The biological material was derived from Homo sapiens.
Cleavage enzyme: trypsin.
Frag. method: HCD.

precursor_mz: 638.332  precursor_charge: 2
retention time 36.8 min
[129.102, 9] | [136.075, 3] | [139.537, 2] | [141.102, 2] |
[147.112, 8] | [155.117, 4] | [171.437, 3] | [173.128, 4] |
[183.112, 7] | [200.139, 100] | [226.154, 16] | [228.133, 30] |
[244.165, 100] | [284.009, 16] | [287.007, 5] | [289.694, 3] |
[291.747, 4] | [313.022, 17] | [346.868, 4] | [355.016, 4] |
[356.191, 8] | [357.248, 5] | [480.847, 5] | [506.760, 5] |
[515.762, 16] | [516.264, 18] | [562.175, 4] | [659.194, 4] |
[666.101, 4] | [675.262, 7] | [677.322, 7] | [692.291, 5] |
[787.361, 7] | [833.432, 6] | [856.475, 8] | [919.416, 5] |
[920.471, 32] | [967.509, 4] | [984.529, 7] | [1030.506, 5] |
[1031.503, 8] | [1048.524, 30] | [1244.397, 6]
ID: NIQSM[+15.9949]SELIPK (prob. 99%)
Mods: oxidation on M5; Molecular formula: C54H94N14O19S; Intensity explained: 74%; Protein match: SLIT and NTRK-like protein 4 (SLITRK4, Q8IW52); Residues: 365-375; Organism: Homo sapiens; Measured neutral mass: 1274.649 Da; Order not shown by the fragments: N1-I2, M5-L8
Fragment ions: y_1 (147.112); y_2 (244.165); y_3 (357.248); y_7 (833.432); y_8 (920.471); y_9 (1048.524); b_2 (228.133); b_3 (356.191); b_8 (919.416); y_1-H2O (129.102); y_2-H2O (226.154); y_8-CH4SO (856.475); y_9-CH4SO (984.529); y_9-NH3 (1031.503); y_9-H2O(2+) (515.762); a_2 (200.139); y_9-H2O(2+)+i (516.264)